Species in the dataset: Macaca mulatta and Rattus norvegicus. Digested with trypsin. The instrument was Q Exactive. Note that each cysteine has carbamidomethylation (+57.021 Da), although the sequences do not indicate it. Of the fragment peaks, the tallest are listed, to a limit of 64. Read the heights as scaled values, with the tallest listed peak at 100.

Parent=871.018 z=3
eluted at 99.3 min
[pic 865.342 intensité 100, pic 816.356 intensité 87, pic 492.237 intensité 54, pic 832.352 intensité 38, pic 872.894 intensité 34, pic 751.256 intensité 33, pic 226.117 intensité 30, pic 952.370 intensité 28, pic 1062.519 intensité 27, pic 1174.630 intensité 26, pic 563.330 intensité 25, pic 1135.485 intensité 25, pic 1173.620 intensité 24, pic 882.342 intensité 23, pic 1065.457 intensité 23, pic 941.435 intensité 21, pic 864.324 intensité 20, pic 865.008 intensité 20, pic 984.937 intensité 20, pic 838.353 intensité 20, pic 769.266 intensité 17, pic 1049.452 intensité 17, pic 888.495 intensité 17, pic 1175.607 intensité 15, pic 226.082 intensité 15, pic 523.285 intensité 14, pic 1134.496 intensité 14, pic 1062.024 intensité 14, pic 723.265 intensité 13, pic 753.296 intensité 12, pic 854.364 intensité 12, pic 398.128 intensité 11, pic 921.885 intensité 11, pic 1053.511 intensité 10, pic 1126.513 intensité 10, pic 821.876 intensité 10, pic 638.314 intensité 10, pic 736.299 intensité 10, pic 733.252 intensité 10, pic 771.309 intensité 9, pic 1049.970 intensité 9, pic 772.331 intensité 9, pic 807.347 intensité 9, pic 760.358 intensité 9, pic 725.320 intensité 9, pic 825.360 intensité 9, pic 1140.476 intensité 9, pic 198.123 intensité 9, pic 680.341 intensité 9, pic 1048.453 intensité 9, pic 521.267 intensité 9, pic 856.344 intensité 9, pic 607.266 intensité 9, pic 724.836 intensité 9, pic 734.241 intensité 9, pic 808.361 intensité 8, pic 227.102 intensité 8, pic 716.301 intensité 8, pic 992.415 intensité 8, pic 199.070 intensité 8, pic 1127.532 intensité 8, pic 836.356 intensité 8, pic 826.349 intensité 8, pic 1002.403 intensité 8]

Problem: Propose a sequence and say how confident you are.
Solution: ENGDESHLPERDS(+79.97)LSEEDWMR
Chance of being right: 99%

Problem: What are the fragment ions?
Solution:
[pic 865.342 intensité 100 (y6), pic 816.356 intensité 87 (y13-H3PO4^2), pic 492.237 intensité 54 (y3), pic 832.352 intensité 38 (?), pic 872.894 intensité 34 (y14-H3PO4^2), pic 751.256 intensité 33 (b7-H2O), pic 226.117 intensité 30 (?), pic 952.370 intensité 28 (y7), pic 1062.519 intensité 27 (?), pic 1174.630 intensité 26 (?), pic 563.330 intensité 25 (?), pic 1135.485 intensité 25 (y19-H3PO4^2), pic 1173.620 intensité 24 (?), pic 882.342 intensité 23 (b8), pic 1065.457 intensité 23 (y8), pic 941.435 intensité 21 (y15-H3PO4^2), pic 864.324 intensité 20 (b8-H2O), pic 865.008 intensité 20 (parent-H2O^3), pic 984.937 intensité 20 (y16-H3PO4^2), pic 838.353 intensité 20 (parent-H3PO4^3), pic 769.266 intensité 17 (b7), pic 1049.452 intensité 17 (y17-H3PO4^2), pic 888.495 intensité 17 (?), pic 1175.607 intensité 15 (?), pic 226.082 intensité 15 (b2-H2O), pic 523.285 intensité 14 (?), pic 1134.496 intensité 14 (?), pic 1062.024 intensité 14 (?), pic 723.265 intensité 13 (?), pic 753.296 intensité 12 (?), pic 854.364 intensité 12 (?), pic 398.128 intensité 11 (b4-H2O), pic 921.885 intensité 11 (y14^2), pic 1053.511 intensité 10 (?), pic 1126.513 intensité 10 (?), pic 821.876 intensité 10 (?), pic 638.314 intensité 10 (?), pic 736.299 intensité 10 (y5), pic 733.252 intensité 10 (?), pic 771.309 intensité 9 (?), pic 1049.970 intensité 9 (?), pic 772.331 intensité 9 (?), pic 807.347 intensité 9 (?), pic 760.358 intensité 9 (?), pic 725.320 intensité 9 (?), pic 825.360 intensité 9 (?), pic 1140.476 intensité 9 (?), pic 198.123 intensité 9 (?), pic 680.341 intensité 9 (?), pic 1048.453 intensité 9 (?), pic 521.267 intensité 9 (?), pic 856.344 intensité 9 (y13-H2O^2), pic 607.266 intensité 9 (y4), pic 724.836 intensité 9 (?), pic 734.241 intensité 9 (?), pic 808.361 intensité 8 (?), pic 227.102 intensité 8 (int PE), pic 716.301 intensité 8 (?), pic 992.415 intensité 8 (?), pic 199.070 intensité 8 (?), pic 1127.532 intensité 8 (?), pic 836.356 intensité 8 (?), pic 826.349 intensité 8 (?), pic 1002.403 intensité 8 (?)]

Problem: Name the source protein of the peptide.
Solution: Secretogranin-2 (SCG2, F6ZTY9, Macaca mulatta), residues 92 to 112 (shared; other genes: 1).